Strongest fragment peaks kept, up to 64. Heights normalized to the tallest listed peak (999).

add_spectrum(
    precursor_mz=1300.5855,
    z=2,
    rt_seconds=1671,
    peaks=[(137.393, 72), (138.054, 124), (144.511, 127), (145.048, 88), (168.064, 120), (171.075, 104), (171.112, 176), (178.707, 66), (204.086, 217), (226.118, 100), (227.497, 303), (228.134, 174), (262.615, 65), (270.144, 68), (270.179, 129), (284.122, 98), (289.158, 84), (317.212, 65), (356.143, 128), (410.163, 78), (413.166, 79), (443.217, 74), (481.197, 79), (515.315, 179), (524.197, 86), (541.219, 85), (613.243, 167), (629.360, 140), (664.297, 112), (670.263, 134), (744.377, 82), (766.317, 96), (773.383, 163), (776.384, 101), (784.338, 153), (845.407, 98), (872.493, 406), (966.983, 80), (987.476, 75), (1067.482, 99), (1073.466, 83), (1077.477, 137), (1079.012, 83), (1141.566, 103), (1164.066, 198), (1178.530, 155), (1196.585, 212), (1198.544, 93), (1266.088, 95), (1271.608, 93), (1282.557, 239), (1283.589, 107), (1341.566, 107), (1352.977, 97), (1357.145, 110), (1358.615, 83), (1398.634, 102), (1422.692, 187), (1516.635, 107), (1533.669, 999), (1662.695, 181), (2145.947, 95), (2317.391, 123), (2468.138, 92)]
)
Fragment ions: {"1533.669": "y14", "1662.695": "y15", "515.315": "y5", "171.112": "b2", "613.243": "internal-PEEQE", "1178.530": "y11", "629.360": "y6", "1077.477": "y10", "270.179": "b3", "356.143": "internal-PEE", "1516.635": "y14-NH3", "1067.482": "b10", "284.122": "internal-GPE", "2145.947": "y19", "1073.466": "y19++", "744.377": "y7", "413.166": "internal-GPEE", "270.144": "internal-PTA", "317.212": "y3"}
Best match: AVVQGPEEQEPEETSMDDNPTAVK - 90%
PTMs: none; Formula: C107H170N28O45S; Calculated monoisotopic mass: 2599.1596 Da; Precursor mass error: -1.2 ppm; Cleavages seen: 11 of 23; Termini: one end was not made by the enzyme; Residues whose order the peaks leave open: A1-V2, Q4-G5, P6-Q9, P11-E13, S15-D17, P20-T21, A22-K24

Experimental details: The biological material was derived from Bos taurus. Sample conditions: strain: Holstein; material: rumen epithelium. Digestion: trypsin. How were the spectra acquired? On Q Exactive HF, using HCD.